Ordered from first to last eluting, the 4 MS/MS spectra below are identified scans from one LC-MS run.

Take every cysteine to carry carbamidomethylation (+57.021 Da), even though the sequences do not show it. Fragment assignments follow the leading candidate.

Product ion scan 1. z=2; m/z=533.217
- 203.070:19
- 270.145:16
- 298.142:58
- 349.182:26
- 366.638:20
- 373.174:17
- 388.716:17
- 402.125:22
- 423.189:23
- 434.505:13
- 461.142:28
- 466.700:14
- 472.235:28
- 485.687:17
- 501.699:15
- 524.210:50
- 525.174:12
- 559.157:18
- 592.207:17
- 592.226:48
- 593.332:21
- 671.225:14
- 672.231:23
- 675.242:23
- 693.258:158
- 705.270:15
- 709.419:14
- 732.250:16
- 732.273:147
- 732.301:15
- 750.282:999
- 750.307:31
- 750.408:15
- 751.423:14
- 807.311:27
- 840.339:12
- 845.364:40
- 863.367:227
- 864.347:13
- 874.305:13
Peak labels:
* 349.182 = y3 +SSR
* 592.207 = y4 +Y[Phospho]
* 693.258 = y5 +T
* 750.282 = y6 +G
* 863.367 = y7 +L
* 203.070 = b2 +DS
* 373.174 = b4 +LG
* 675.242 = y5-H2O
* 732.273 = y6-H2O
* 366.638 = y6-H2O++
* 845.364 = y7-H2O
* 423.189 = y7-H2O++
* 466.700 = y8-H2O++
* 298.142 = b3-H2O
* 524.210 = p-H2O++
Rank 1: DSLGTY[Phospho]SSR (confident, 98%)
From protein: 182 kDa tankyrase-1-binding protein (TNKS1BP1, Q9C0C2) | Neutral mass: 1064.419 Da | Order not shown by the fragments: D1-S2, S7-R9

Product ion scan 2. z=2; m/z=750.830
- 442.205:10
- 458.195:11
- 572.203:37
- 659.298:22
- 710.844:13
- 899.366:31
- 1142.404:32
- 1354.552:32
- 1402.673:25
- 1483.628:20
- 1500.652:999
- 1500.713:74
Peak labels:
* 899.366 = b6
* 1142.404 = b7 +Y[Phospho]
* 1354.552 = b9 +LV
* 1500.652 = p
Rank 1: IREQEY[Phospho]Y[Phospho]LVK (probable, 90%)
From protein: Histone-lysine N-methyltransferase SUV39H1 (SUV39H1, O43463) | Neutral mass: 1499.645 Da | Order not shown by the fragments: I1-Y6, L8-V9

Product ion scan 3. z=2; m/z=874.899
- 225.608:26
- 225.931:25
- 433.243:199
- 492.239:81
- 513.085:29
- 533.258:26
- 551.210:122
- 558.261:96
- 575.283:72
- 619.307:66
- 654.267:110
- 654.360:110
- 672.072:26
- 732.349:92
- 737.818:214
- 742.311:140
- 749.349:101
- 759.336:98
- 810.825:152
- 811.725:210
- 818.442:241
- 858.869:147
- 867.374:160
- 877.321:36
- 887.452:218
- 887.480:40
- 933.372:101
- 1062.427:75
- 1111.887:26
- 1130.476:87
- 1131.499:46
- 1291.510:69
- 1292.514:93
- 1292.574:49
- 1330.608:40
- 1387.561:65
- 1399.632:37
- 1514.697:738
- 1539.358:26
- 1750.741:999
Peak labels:
* 887.452 = y8
* 1130.476 = y9 +Y[Phospho]
* 1330.608 = y11 +SL
* 1514.697 = y13 +PS
* 619.307 = b6
* 1399.632 = y12-H2O
* 749.349 = y13-NH3++
Rank 1: YAPSSLY[Phospho]PSSLQAER (probable, 90%)
From protein: Isoform 3 of Ligand-dependent corepressor (LCOR, Q96JN0-3) | Neutral mass: 1747.783 Da | Order not shown by the fragments: Y1-A2, P3-S4, S5-L6, P8-R15

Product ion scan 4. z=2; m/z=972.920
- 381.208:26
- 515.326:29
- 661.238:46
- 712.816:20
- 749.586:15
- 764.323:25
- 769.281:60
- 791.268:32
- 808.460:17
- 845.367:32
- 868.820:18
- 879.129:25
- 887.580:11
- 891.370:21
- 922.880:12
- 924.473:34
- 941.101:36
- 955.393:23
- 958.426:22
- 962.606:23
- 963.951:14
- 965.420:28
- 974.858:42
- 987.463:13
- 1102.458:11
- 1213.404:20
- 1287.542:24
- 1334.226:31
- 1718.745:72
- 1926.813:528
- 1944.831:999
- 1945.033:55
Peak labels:
* 515.326 = y4
* 1102.458 = y8
* 1287.542 = y10 +GQ
* 1718.745 = y13 +FFH
* 1944.831 = p
Rank 1: EPFFHGQDNY[Phospho]DQLVR (probable, 90%)
From protein: Casein kinase II subunit alpha' (CSNK2A2, P19784) | Neutral mass: 1943.825 Da | Order not shown by the fragments: E1-P2, F3-H5, G6-Q7, D8-D11, Q12-R15

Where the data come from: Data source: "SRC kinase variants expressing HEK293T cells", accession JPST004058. Organism of origin: Homo sapiens. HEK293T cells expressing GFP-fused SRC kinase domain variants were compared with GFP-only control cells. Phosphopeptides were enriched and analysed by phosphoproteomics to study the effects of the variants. Sample conditions: strain: HEK293T; material: cell lysate; extract: TiO2 phosphopeptide enrichment. The peptides come from proteins digested with trypsin.